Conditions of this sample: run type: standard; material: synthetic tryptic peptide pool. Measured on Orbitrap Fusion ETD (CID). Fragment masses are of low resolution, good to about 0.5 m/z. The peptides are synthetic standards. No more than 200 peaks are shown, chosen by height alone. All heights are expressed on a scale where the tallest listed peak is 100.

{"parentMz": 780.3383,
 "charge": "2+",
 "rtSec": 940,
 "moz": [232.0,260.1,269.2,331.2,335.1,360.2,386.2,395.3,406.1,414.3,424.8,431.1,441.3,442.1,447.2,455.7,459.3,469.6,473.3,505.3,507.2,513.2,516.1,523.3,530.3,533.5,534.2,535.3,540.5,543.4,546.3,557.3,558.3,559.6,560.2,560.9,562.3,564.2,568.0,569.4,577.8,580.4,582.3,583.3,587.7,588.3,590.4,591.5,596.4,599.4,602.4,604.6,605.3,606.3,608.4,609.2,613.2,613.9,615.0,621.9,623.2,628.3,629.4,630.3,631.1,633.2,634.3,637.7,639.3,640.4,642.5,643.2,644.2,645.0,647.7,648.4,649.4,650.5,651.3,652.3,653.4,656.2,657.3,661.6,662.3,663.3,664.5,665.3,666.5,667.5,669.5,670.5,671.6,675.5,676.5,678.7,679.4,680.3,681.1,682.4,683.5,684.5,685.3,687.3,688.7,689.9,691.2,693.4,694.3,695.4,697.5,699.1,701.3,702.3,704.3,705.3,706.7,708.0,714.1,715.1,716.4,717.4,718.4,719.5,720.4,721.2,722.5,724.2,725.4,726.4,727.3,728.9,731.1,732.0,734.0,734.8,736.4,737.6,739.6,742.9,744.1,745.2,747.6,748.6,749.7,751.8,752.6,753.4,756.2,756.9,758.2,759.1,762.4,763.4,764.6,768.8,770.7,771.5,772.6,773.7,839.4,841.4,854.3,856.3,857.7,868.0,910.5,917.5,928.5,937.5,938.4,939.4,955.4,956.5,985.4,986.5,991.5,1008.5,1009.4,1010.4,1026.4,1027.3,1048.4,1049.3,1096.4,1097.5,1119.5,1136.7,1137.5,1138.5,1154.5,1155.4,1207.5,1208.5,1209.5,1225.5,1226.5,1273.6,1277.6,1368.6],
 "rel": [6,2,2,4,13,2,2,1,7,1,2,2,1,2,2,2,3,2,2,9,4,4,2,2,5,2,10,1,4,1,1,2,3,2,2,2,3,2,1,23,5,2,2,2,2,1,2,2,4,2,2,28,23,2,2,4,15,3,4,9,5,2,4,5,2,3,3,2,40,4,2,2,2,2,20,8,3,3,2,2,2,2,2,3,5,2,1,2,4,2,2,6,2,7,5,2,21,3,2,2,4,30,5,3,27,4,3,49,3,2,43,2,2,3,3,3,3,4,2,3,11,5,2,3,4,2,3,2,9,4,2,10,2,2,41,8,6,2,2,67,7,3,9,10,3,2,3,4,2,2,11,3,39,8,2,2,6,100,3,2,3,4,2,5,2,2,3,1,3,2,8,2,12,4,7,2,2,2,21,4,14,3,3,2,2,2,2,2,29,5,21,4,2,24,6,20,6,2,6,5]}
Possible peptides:
* QGTC[Carbamidomethyl]QGSHVAQAC[Carbamidomethyl]VG (confidence 0.99)
Chemical formula: C60H98N22O23S2; Calculated monoisotopic mass: 1558.6617 Da; Error: +0.2 ppm; Share of listed intensity explained: 43%; Measured neutral mass: 1558.662 Da
Matched peaks: 771.5 is parent-H2O++ | 742.9 is b14++ | 693.4 is b13++ | 734.0 is b14-H2O++ | 1137.5 is b11-NH3 | 1208.5 is b12-NH3 | 605.3 is y6 | 1009.4 is b10-NH3 | 1154.5 is b11 | 1225.5 is b12 | 613.2 is b12++ | 1026.4 is b10 | 335.1 is y3 | 955.4 is b9 | 716.4 is y14++ | 534.2 is y5 | 938.4 is b9-NH3 | 406.1 is y4 | 985.4 is y10 | 1226.5 is b12 M+1 | 1209.5 is b12-NH3 M+1 | 1368.6 is b13-NH3 | 1138.5 is b11-NH3 M+1 | 856.3 is b8 | 1010.4 is b10-NH3 M+1 | 841.4 is y8 | 1155.4 is b11 M+1 | 956.5 is b9 M+1 | 839.4 is b8-NH3 | 704.3 is y7 | 702.3 is b7-NH3 | 687.3 is y7-NH3 | 928.5 is y9 | 1027.3 is b10 M+1 | 701.3 is b7-H2O | 1207.5 is b12-H2O | 606.3 is y6 M+1 | 986.5 is y10 M+1 | 939.4 is b9-NH3 M+1 | 535.3 is y5 M+1